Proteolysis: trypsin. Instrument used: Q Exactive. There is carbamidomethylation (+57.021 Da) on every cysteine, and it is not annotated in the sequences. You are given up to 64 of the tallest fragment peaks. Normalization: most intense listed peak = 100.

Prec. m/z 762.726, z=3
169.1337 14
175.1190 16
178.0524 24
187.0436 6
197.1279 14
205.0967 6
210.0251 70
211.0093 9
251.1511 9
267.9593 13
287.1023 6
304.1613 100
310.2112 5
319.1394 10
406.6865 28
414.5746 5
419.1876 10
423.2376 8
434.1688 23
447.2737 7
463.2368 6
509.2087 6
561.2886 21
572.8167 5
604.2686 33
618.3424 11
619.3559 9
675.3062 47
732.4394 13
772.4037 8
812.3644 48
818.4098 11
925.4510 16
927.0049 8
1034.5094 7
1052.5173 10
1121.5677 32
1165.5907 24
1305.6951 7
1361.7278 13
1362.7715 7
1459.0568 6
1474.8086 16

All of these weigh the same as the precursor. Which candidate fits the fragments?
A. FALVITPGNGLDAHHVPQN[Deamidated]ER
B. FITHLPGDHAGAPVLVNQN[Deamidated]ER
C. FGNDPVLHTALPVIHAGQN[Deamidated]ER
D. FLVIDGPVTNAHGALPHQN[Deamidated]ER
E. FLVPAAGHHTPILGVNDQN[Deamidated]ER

C, peptide FGNDPVLHTALPVIHAGQN[Deamidated]ER.

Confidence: 99%
Explained peaks: 169.1337 int PV-CO, 175.1190 y1, 197.1279 int PV, 205.0967 b2, 251.1511 int LH, 304.1613 y2, 310.2112 int PVL, 319.1394 b3, 406.6865 y7^2+, 419.1876 y3, 423.2376 int LHTA, 434.1688 b4, 447.2737 int PVLH, 561.2886 y10^2+, 604.2686 y5, 619.3559 int PVLHTA, 675.3062 y6, 772.4037 y14^2+, 812.3644 y7, 925.4510 y8, 927.0049 y17^2+, 1034.5094 b10-H2O, 1052.5173 b10, 1121.5677 y10, 1165.5907 b11, 1305.6951 y12, 1361.7278 b13, 1474.8086 b14